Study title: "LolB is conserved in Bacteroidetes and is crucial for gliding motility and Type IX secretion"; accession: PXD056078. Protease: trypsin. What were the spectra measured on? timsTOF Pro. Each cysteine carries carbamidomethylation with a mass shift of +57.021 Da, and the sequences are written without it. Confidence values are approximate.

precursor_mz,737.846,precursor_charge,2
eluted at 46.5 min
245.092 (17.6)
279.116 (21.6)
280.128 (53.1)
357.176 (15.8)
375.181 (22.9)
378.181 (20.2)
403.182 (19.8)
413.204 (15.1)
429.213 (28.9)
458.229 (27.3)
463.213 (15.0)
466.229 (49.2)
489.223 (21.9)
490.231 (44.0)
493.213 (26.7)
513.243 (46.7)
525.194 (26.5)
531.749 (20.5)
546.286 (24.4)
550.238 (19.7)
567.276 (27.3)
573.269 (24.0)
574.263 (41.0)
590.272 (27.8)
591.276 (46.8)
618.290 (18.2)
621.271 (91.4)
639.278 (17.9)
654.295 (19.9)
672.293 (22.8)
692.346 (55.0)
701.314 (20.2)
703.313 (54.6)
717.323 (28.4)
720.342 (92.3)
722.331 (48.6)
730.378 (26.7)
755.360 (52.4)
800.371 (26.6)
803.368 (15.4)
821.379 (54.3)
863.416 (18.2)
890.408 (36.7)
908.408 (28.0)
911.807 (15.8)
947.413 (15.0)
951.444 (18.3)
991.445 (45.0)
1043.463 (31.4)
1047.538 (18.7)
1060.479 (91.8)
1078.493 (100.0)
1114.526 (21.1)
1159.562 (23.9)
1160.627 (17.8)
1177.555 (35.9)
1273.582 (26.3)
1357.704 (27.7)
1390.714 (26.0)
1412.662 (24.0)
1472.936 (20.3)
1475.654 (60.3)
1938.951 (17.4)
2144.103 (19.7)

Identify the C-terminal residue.
F, phenylalanine.

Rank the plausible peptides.
FMVDQVTSTSVNF (confidence 0.99)

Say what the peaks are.
1078.493  b10-H2O
720.342  b6
621.271  b5
692.346  a6
703.313  b6-NH3
821.379  b7
280.128  y2
755.360  y7
466.229  y4
991.445  b9-H2O
890.408  b8-H2O
1177.555  b11-H2O
908.408  b8
567.276  y5
493.213  b4
279.116  b2
378.181  b3
803.368  b7-H2O

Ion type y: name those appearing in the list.
y2, y4, y5 and y7.

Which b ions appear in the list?
b2, b3, b4, b5, b6, b7 and b8.

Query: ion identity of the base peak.
The m/z 1078.493 peak is b10-H2O, meaning the first 10 residues (FMVDQVTSTS), charge 1+ after loss of water.